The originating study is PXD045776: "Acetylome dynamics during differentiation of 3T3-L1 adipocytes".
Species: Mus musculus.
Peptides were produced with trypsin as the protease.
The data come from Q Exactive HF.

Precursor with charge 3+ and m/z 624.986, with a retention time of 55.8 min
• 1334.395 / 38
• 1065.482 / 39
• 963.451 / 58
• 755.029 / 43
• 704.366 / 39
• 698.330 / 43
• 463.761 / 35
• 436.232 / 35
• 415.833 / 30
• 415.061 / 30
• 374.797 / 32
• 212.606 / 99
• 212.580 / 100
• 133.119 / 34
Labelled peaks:
m/z 698.330: b6
m/z 704.366: y6
m/z 963.451: y8
Likeliest peptide: GC(cam)RPGK(ac)IVQMTEAEVR
Est. probability: 60%
Neutral mass: 1871.936 Da